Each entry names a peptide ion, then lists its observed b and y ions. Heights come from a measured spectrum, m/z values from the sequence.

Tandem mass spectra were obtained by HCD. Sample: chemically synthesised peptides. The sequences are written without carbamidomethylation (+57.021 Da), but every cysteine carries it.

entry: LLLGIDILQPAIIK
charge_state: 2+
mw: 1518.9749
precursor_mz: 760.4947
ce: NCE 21
mass_to_charge: [147.113, 227.175, 260.197, 340.259, 373.281, 397.281, 444.318, 505.816, 510.365, 541.371, 562.358, 590.869, 625.392, 647.411, 669.429, 703.953, 738.476, 782.513, 851.560, 895.598, 979.619, 1010.624, 1076.671, 1123.708, 1147.708, 1180.730, 1260.793, 1293.814, 1373.877, 1406.898]
intensity: [16, 82, 56, 33, 8, 59, 2, 1, 55, 91, 3, 3, 33, 100, 48, 7, 31, 47, 16, 14, 19, 58, 1, 10, 3, 32, 10, 13, 3, 1]
annotation: ["y1", "b2", "y2", "b3", "y3", "b4", "y4", "y9++", "b5", "y5", "y10++", "y11++", "b6", "y12++", "y6", "y13++", "b7", "y7", "b8", "y8", "b9", "y9", "b10", "y10", "b11", "y11", "b12", "y12", "b13", "y13"]

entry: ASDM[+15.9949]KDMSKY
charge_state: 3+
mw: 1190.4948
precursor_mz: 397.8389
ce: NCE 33
mass_to_charge: [159.076, 182.081, 199.108, 274.103, 310.176, 386.189, 397.208, 459.707, 517.220, 528.249, 560.736, 643.276, 664.261, 771.371, 918.406]
intensity: [40, 100, 8, 7, 75, 17, 50, 37, 24, 38, 26, 65, 6, 52, 7]
annotation: ["b2", "y1", "y3++", "b3", "y2", "y6++", "y3", "y7++", "y8++", "y4", "y9++", "y5", "b6", "y6", "y7"]

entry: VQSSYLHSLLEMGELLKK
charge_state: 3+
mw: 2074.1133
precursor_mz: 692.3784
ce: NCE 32
mass_to_charge: [147.113, 228.134, 275.208, 315.166, 388.292, 501.376, 629.327, 630.865, 687.440, 699.395, 755.937, 818.480, 837.468, 880.984, 924.500, 947.523, 988.530, 1060.607, 1173.691, 1260.723, 1397.782]
intensity: [12, 58, 17, 2, 3, 6, 2, 2, 16, 16, 9, 13, 10, 16, 100, 16, 15, 18, 10, 19, 8]
annotation: ["y1", "b2", "y2", "b3", "y3", "y4", "b11++", "y11++", "y6", "y12++", "y13++", "y7", "y14++", "y15++", "y16++", "y8", "y17++", "y9", "y10", "y11", "y12"]

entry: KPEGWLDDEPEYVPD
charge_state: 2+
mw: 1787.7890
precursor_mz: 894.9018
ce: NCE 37
mass_to_charge: [226.155, 231.098, 330.166, 355.198, 584.269, 598.298, 711.382, 826.409, 941.436, 1070.479, 1296.574, 1459.638]
intensity: [3, 100, 3, 2, 2, 5, 6, 5, 9, 20, 14, 3]
annotation: ["b2", "y2", "y3", "b3", "b10++", "b5", "b6", "b7", "b8", "b9", "b11", "b12"]